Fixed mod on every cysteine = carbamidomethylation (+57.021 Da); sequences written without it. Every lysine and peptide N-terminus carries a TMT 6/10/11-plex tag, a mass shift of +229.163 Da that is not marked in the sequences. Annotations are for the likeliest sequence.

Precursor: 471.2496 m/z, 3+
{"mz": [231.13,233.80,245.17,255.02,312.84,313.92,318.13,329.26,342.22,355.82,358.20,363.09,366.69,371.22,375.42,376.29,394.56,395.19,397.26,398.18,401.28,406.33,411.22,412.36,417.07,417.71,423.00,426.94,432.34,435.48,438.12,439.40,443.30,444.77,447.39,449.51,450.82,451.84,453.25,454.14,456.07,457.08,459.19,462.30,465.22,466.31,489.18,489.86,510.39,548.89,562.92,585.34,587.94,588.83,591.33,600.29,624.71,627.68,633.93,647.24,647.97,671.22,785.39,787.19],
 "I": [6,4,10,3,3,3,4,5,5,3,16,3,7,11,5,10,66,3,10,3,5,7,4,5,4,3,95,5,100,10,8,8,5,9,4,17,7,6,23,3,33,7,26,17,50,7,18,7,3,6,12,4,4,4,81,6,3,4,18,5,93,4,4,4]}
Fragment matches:
ion	m/z
y2 +LV	231.13
y4 +FG	435.48
b1 +V	329.26
b4(2+) +HCD	371.22
b6(2+) +VH	489.18
b7(2+) +F	562.92
b8(2+) +G	591.33
b8(3+)	394.56
b9(2+) +L	647.97
b9(3+)	432.34
precursor-H2O(3+)	465.22
Peptide: VHCDVHFGLV (very strong, 99%)
Precursor error: -0.8 ppm
Bonds covered: 6 of 9
Protein match: Mucin-5B (MUC5B, Q9HC84)
Location: 1566-1575
Protein's organism: Homo sapiens
Measured neutral mass: 1410.727 Da
Peptide ends: one end was not made by the enzyme
Order not shown by the fragments: H2-D4, V5-H6

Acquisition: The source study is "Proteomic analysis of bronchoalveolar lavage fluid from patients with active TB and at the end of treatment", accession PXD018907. Sample: Homo sapiens. Sample conditions: material: bronchoalveolar lavage fluid supernatant; mixed groups: active TB pretreatment and end of treatment in one TMT set; extract: albumin and IgG depleted, C18 StageTip fractionated peptides; fraction: fraction 4. Proteins were digested with trypsin. Setup: Orbitrap Fusion Lumos, CID. Fragments were measured at unit resolution, so match them within 0.5 m/z.